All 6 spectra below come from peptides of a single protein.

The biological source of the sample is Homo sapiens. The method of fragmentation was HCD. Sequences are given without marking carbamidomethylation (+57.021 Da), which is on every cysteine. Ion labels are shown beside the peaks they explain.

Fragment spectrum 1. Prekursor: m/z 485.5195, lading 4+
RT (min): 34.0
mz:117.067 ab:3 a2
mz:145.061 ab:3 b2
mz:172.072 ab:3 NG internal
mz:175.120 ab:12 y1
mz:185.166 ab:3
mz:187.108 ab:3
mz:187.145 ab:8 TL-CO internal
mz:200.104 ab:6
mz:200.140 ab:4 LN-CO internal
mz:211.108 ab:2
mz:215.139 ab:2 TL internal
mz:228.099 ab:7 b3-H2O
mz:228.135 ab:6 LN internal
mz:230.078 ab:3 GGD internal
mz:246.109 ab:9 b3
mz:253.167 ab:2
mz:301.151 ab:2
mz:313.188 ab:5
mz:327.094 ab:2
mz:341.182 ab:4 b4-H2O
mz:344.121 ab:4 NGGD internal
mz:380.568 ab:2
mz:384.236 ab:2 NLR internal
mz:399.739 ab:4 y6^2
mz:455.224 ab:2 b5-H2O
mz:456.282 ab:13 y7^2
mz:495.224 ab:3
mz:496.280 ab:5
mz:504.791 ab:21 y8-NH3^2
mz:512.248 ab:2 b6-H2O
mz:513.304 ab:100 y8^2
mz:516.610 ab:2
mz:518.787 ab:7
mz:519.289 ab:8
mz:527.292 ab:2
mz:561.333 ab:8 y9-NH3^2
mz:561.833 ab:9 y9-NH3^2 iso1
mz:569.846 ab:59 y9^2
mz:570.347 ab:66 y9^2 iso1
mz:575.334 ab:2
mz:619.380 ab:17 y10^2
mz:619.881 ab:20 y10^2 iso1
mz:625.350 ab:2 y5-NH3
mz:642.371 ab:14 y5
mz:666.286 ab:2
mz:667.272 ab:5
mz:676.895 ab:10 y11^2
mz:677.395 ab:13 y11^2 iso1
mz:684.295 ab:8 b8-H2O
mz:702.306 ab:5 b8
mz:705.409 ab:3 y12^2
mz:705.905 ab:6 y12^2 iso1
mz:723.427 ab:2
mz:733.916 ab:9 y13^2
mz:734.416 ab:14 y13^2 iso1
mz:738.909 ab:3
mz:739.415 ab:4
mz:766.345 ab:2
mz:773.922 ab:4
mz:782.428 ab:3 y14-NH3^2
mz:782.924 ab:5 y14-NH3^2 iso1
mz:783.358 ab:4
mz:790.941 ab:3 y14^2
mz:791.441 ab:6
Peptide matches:
#1 SGTLNGGDVINLRPNKQR (0.99)

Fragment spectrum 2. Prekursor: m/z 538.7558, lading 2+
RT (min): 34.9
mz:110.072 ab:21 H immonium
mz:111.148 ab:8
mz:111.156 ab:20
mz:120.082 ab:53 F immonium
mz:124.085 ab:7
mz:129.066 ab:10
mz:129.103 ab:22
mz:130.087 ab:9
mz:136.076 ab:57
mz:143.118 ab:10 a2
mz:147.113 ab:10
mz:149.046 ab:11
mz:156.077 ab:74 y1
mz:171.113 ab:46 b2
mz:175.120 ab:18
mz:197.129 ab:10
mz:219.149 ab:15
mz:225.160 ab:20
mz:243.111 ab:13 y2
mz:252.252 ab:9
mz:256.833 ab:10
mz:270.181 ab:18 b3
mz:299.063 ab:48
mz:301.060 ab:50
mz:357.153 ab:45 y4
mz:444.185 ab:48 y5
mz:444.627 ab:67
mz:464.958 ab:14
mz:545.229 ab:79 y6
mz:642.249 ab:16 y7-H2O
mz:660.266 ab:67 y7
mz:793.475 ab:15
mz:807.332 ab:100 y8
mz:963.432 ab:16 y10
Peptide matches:
#1 IGVFN(deam)TSGGSH (0.99)

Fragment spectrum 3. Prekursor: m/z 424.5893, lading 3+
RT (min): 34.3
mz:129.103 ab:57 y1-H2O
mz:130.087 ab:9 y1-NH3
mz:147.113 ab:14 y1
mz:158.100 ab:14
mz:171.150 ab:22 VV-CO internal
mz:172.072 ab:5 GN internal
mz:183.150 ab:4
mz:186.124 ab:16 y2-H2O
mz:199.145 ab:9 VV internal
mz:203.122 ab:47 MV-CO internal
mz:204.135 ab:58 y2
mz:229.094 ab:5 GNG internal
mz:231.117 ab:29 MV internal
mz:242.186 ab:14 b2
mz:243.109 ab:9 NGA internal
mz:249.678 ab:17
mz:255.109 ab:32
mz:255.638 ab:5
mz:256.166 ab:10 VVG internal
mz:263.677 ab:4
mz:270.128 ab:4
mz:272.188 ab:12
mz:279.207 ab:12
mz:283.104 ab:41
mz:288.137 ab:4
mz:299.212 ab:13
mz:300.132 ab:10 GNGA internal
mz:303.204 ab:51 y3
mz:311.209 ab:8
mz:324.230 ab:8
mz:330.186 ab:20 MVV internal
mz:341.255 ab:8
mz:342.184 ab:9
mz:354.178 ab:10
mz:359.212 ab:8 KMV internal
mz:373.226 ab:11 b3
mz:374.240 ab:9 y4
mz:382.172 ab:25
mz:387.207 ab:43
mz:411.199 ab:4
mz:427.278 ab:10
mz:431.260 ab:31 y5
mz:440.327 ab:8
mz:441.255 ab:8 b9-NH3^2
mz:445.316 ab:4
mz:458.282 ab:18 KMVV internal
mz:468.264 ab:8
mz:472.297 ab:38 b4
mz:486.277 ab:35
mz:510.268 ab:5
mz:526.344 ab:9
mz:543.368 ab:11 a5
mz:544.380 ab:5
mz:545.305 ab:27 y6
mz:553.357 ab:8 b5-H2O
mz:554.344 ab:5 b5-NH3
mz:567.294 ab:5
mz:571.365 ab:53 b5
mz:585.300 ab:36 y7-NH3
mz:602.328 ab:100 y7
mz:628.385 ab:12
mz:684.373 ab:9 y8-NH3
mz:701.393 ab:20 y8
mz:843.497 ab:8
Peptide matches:
#1 IKMVVVGNGAVGK (0.99)

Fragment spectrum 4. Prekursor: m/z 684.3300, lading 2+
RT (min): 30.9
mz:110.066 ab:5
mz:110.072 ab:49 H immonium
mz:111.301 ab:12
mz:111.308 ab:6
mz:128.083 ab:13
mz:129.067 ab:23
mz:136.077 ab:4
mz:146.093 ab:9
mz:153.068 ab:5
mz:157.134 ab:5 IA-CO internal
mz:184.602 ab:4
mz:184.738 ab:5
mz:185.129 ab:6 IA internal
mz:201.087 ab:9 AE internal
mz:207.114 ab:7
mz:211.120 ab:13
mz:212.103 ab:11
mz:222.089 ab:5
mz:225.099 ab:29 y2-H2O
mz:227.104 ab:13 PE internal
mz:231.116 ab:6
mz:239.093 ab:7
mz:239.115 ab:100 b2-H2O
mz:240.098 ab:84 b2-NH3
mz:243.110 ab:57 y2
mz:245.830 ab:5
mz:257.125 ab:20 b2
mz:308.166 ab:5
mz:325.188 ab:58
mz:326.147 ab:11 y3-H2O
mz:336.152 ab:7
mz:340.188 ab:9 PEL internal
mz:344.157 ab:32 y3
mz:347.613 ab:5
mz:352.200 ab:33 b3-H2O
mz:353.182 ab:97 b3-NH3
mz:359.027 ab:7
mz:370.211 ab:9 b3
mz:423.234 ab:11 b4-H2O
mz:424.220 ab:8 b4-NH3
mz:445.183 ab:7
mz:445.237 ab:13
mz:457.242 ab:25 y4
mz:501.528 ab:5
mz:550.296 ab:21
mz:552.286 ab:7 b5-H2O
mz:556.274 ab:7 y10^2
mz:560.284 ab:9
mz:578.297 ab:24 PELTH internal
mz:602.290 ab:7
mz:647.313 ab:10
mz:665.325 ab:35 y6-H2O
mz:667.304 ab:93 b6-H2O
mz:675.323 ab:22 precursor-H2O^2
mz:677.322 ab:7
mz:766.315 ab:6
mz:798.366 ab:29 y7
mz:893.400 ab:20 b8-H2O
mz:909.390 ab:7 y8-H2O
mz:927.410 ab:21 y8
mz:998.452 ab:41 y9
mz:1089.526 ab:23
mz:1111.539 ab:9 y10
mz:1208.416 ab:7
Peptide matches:
#1 QQIAEDPELTHS (0.99)

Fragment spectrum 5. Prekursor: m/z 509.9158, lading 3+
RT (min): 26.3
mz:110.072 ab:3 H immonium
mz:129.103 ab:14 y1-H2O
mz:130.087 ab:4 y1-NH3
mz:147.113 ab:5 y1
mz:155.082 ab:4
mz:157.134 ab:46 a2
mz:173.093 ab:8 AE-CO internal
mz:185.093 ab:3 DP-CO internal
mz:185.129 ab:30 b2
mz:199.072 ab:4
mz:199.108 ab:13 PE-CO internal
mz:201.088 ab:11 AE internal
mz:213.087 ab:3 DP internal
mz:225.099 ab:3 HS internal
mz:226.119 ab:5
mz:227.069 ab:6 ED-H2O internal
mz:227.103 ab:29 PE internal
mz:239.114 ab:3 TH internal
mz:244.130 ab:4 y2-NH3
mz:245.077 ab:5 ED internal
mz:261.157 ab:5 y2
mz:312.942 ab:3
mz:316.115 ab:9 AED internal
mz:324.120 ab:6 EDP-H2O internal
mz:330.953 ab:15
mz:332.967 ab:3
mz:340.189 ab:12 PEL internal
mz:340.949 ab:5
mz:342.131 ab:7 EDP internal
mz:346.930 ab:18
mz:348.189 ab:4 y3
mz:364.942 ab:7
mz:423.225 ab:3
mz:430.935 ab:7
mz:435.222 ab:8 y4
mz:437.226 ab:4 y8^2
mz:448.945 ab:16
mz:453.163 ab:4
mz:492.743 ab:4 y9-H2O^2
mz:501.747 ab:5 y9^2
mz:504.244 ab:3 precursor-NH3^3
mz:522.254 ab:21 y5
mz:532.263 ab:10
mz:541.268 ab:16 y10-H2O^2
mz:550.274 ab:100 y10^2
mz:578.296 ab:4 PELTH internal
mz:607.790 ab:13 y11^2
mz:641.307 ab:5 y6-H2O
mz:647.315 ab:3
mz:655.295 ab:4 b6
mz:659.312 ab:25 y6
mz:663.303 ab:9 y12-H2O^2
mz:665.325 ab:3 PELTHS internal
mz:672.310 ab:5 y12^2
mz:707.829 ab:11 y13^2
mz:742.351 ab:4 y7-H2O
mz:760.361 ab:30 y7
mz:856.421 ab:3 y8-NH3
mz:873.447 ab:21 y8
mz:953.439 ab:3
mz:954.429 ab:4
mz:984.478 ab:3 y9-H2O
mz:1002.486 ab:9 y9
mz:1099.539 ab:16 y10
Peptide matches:
#1 IAEDPELTHSSSNK (0.99)

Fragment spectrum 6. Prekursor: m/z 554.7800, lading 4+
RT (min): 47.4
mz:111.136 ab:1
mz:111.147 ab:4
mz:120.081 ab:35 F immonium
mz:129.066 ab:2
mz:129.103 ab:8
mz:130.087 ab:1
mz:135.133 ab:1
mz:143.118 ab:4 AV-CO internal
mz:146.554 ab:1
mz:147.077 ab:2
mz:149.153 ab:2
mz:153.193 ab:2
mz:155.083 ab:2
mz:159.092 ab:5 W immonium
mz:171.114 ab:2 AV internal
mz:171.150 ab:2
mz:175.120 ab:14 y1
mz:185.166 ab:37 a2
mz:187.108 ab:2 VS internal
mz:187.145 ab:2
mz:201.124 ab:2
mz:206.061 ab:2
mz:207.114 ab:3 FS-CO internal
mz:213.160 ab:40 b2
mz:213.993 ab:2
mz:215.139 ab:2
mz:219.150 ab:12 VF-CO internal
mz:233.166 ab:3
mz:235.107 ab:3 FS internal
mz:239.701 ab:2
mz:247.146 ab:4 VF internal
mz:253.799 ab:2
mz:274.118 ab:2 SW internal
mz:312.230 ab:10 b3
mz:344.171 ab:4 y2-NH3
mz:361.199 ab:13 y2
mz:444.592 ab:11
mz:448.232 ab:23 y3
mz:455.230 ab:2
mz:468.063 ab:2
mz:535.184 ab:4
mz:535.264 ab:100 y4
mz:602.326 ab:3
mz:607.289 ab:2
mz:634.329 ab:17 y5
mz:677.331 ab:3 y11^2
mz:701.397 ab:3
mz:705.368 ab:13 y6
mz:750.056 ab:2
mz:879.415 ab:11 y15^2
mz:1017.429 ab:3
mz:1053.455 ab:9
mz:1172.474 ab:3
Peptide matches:
#1 VLVFSTTDRESFEAVSSWR (0.99)

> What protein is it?
Ras-related protein Rab-23 (RAB23, Q9ULC3).

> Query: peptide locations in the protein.
IKMVVVGNGAVGK (10-22), VLVFSTTDRESFEAVSSWR (86-104), QQIAEDPELTHS (175-186), IAEDPELTHSSSNK (177-190), IGVFNTSGGSH (191-201), SGTLNGGDVINLRPNKQR (206-223).

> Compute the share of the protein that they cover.
77 of 237 residues (32%).